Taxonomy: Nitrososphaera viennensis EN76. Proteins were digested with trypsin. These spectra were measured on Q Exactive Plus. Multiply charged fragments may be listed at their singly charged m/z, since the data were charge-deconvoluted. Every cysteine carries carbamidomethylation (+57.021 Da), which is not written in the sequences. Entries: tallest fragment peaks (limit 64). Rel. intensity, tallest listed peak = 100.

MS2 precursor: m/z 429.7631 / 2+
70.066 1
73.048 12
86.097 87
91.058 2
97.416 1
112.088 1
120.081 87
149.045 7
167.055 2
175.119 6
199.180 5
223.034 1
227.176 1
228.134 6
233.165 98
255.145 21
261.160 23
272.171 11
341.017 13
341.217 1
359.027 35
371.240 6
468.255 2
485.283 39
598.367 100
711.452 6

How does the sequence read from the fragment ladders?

At charge 2+, a precursor m/z of 429.7631 gives a neutral mass of 857.512 Da.

In the y series, reading runs from the C-terminus and begins at water plus a proton (19.018):
y1 175.119: +156.101 = R
y2 272.171: +97.052 = P
y3 371.240: +99.069 = V
y4 485.283: +114.043 = N
y5 598.367: +113.084 = L/I
y6 711.452: +113.085 = L/I
Subtracting the last y ion from MH+: 147.07 = F

Result: FIINVPR, 857.512 Da (calculated). Telling L from I takes more than these masses.

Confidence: near certain
Annotation: y5 (598.367), a2 (233.165), imm L/I (86.097), imm F (120.081), y4 (485.283), b2 (261.160), y2-NH3 (255.145), y2 (272.171), y6 (711.452), y3 (371.240), IN internal (228.134), y1 (175.119), II-CO internal (199.180), y4-NH3 (468.255), imm P (70.066), imm R-NH3 (112.088), II internal (227.176), IIN internal (341.217)